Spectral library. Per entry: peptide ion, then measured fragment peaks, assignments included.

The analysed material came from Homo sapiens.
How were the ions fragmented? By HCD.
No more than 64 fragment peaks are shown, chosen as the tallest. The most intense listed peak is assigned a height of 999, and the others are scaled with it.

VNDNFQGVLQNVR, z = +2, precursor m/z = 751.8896
mz:120.080 ab:103 Imm-F,
mz:129.102 ab:150,
mz:130.086 ab:49,
mz:136.075 ab:46,
mz:141.102 ab:46,
mz:147.113 ab:69,
mz:158.092 ab:52 y(1)-17,
mz:159.076 ab:114,
mz:169.097 ab:82,
mz:175.119 ab:309 y(1),
mz:183.149 ab:56,
mz:186.123 ab:44 a(2),
mz:187.071 ab:195,
mz:197.091 ab:51 b(2)-17,
mz:211.143 ab:62,
mz:214.118 ab:147 b(2),
mz:228.170 ab:57,
mz:230.077 ab:184 int(ND),
mz:244.092 ab:131,
mz:256.111 ab:56,
mz:262.118 ab:43 int(NF),
mz:274.187 ab:60 y(2),
mz:276.133 ab:50 int(FQ),
mz:276.166 ab:133,
mz:329.144 ab:122 b(3),
mz:331.197 ab:60,
mz:344.120 ab:91 int(NDN),
mz:347.159 ab:49,
mz:371.203 ab:50 y(3)-17,
mz:377.145 ab:52 int(DNF),
mz:381.140 ab:57,
mz:388.227 ab:98 y(3),
mz:389.221 ab:46,
mz:398.166 ab:44,
mz:426.161 ab:72 b(4)-17,
mz:443.187 ab:63 b(4),
mz:463.193 ab:51,
mz:491.188 ab:75 int(NDNF),
mz:499.259 ab:64 y(4)-17,
mz:516.288 ab:204 y(4),
mz:517.262 ab:104,
mz:528.208 ab:55,
mz:545.233 ab:75,
mz:590.256 ab:103 b(5),
mz:612.346 ab:47 y(5)-17,
mz:629.302 ab:50,
mz:629.371 ab:420 y(5),
mz:630.344 ab:67,
mz:701.385 ab:56,
mz:728.440 ab:151 y(6),
mz:785.461 ab:999 y(7),
mz:815.475 ab:46,
mz:895.514 ab:50,
mz:896.494 ab:172 y(8)-17,
mz:901.499 ab:108,
mz:913.519 ab:695 y(8),
mz:923.507 ab:66,
mz:1060.587 ab:293 y(9),
mz:1128.638 ab:56,
mz:1129.631 ab:97,
mz:1174.630 ab:184 y(10),
mz:1289.657 ab:272 y(11),
mz:1403.719 ab:43,
mz:1414.669 ab:191
Confidence in the match: secure, 99%